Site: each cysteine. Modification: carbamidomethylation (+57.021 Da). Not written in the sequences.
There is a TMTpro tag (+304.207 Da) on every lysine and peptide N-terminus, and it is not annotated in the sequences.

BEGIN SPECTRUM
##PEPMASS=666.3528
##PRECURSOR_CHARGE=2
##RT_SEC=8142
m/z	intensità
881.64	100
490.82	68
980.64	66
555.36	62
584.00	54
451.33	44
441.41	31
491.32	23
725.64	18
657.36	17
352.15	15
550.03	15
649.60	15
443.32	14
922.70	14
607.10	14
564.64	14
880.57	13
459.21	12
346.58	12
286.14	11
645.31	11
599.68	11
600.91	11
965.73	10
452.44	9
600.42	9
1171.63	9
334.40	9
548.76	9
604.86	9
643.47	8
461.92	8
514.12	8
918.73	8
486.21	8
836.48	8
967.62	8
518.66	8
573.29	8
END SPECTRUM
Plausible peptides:
- FLCGVVEGF | high, 99%
Theoretical neutral mass: 1330.6916 Da
Precursor mass error: -0.4 ppm
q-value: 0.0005
Source protein: Protein O-GlcNAcase (Oga, Q9EQQ9)
Residues: 60-68
Specificity: one end was not made by the enzyme
Assignments: 352.15 y_3, 451.33 y_4, 880.57 y_8, 725.64 b_3, 881.64 b_5, 980.64 b_6, 657.36 prec-H2O++

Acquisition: This sample is of Mus musculus origin. Enzyme used for proteolysis: trypsin. Instrument used: Orbitrap Eclipse. Fragmentation used: CID. Fragment tolerance: 0.5 m/z.